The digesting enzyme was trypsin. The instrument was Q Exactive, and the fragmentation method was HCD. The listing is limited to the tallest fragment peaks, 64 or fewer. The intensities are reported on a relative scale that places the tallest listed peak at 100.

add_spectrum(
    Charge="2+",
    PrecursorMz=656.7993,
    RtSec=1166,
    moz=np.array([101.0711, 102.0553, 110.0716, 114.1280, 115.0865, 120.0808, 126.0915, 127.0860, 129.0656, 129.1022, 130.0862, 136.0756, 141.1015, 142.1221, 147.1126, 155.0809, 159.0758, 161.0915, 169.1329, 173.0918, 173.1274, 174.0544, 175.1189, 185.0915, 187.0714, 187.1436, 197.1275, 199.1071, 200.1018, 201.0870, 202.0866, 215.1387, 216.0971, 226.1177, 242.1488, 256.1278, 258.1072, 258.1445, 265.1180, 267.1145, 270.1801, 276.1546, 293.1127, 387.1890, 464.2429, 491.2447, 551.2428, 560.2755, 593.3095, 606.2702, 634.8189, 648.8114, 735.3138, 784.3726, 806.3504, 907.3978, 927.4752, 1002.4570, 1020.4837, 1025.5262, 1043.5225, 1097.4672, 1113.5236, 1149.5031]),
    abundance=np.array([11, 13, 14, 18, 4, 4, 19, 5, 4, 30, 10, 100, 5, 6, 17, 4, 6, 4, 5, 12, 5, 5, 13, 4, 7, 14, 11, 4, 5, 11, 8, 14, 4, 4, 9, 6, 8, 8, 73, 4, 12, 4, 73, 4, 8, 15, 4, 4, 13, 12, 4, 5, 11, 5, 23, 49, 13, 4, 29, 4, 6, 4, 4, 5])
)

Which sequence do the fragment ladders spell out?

For the precursor at m/z 656.7993 in charge state 2+, the neutral mass is 1311.584 Da.

The y series goes from the C-terminus, and its starting value is water plus a proton (19.018):
y1 147.1126: +128.0948 = K
y2 276.1546: +129.0420 = E
y4 491.2447: +215.0901 = possibly N + T, or Q + S (order not shown)
y5 606.2702: +115.0255 = D
y6 735.3138: +129.0436 = E
y7 806.3504: +71.0366 = A
y8 907.3978: +101.0474 = T
y9 1020.4837: +113.0859 = L/I
From the last y ion up to MH+: 292.11 = possibly E + Y (order not shown)

That gives {292.11}LTAED{215.0901}EK; these steps do not settle the rest. Read L as L or I.

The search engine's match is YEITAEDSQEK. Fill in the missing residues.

Gap 292.11 -> YE (292.106)
Gap 215.0901 -> SQ (215.091)
Total: 1311.583 Da calculated, 1311.584 Da from the precursor.

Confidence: confident
Matched peaks:
- 136.0756: imm. Y
- 265.1180: a2
- 293.1127: b2
- 907.3978: y8
- 129.1022: y1-H2O
- 1020.4837: y9
- 806.3504: y7
- 147.1126: y1
- 491.2447: y4
- 215.1387: internal IT
- 187.1436: internal IT-CO
- 102.0553: imm. E
- 173.0918: internal TA
- 606.2702: y5
- 201.0870: internal AE
- 735.3138: y6
- 101.0711: imm. Q
- 197.1275: internal IT-H2O
- 130.0862: y1-NH3
- 258.1072: internal QE
- 258.1445: y2-H2O
- 216.0971: internal SQ
- 276.1546: y2
- 560.2755: b5-H2O
- 155.0809: internal TA-H2O
- 387.1890: y3-NH3